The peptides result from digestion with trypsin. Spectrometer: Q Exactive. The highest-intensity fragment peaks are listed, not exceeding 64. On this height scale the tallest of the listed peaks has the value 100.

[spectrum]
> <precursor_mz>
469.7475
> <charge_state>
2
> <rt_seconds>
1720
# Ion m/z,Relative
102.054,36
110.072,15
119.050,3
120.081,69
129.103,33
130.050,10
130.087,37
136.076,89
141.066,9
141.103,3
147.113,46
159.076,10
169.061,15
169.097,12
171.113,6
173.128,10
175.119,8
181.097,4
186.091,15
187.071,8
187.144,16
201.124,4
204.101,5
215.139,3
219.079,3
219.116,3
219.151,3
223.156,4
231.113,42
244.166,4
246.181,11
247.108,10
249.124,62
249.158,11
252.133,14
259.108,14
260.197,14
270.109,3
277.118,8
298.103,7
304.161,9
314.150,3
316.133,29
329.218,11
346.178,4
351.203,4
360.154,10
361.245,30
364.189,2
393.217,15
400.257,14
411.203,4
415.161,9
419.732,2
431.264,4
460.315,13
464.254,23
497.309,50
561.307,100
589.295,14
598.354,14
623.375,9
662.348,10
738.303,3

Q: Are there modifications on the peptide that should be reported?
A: None to report.

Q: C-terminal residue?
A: The residue is lysine (K).

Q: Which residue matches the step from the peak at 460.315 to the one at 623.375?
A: The two peaks differ by 163.060; this matches tyrosine (Y), residue mass 163.063.

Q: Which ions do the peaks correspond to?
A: {"147.11": "y1", "260.20": "y2", "361.25": "y3", "460.32": "y4", "623.38": "y5", "187.07": "b2", "129.10": "y1-H2O", "130.09": "y1-NH3", "169.06": "b2-H2O", "298.10": "b3-H2O", "102.05": "a1", "159.08": "a2", "346.18": "internal-YVT-H2O", "364.19": "internal-YVT", "136.08": "Y immonium"}

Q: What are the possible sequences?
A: EGEYVTIK, confident, 99%

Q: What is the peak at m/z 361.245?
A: m/z 361.245 is assigned as y3, that is, the last 3 residues (TIK), charge 1+.

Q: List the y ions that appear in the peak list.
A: y1, y2, y3, y4 and y5.

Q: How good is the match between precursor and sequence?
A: Theoretical m/z 469.7451; mass error +5.1 ppm.